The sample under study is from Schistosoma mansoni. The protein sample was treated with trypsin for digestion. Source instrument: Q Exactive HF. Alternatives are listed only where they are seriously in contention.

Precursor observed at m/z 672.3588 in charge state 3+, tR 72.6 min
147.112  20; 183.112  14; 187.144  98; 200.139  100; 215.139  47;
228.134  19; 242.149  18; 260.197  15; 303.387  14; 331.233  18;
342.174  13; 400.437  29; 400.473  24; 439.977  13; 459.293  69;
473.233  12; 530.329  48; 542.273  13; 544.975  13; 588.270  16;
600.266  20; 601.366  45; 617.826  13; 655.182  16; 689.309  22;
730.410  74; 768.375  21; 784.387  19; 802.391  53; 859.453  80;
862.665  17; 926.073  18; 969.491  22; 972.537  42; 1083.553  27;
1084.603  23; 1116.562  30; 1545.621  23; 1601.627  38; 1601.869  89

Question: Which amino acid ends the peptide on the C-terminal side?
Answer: Lysine [K].

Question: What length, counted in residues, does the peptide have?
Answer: 20 residues long.

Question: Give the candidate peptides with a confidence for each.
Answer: TLDSGTNILQLEEAAGAAIK - 0.99

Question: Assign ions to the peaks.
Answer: 147.112 = y1, 187.144 = a2, 200.139 = NI-CO internal, 215.139 = b2, 228.134 = NI internal, 242.149 = LQ internal, 260.197 = y2, 331.233 = y3, 459.293 = y5, 530.329 = y6, 601.366 = y7, 689.309 = b7, 730.410 = y8, 784.387 = b8-H2O, 802.391 = b8, 859.453 = y9, 972.537 = y10

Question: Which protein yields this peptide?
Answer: UTP--glucose-1-phosphate uridylyltransferase (A0A3Q0KM39), residues 364 to 383.

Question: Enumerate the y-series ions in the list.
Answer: y1, y2, y3, y5, y6, y7, y8, y9 and y10.

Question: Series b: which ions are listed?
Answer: b2, b7 and b8.